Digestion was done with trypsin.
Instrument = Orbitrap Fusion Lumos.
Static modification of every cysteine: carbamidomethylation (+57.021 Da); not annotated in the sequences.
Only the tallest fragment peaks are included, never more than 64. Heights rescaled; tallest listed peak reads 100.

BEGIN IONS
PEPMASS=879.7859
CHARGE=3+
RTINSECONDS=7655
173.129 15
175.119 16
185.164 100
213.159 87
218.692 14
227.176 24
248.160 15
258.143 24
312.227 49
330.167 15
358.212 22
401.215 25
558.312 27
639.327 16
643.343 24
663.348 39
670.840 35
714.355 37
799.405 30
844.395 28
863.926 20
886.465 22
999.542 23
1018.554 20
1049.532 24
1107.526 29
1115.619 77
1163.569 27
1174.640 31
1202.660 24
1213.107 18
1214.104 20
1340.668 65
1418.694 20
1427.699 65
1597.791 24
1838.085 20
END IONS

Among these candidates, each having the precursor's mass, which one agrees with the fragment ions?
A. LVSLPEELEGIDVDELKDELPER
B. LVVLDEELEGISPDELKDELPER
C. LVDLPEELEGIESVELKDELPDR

B (LVVLDEELEGISPDELKDELPER). Matched b and y ions by option: 7 for A, 17 for B and 3 for C.

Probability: 0.99
Fragment assignments: 175.119 -> y1+ | 401.215 -> y3+ | 643.343 -> y5+ | 886.465 -> y7+ | 999.542 -> y8+ | 1340.668 -> y11+ | 670.840 -> y11++ | 1427.699 -> y12+ | 714.355 -> y12++ | 1597.791 -> y14+ | 799.405 -> y14++ | 863.926 -> y15++ | 1049.532 -> y18++ | 1163.569 -> y20++ | 1213.107 -> y21++ | 213.159 -> b2+ | 312.227 -> b3+ | 185.164 -> a2+ | 258.143 -> internal GIS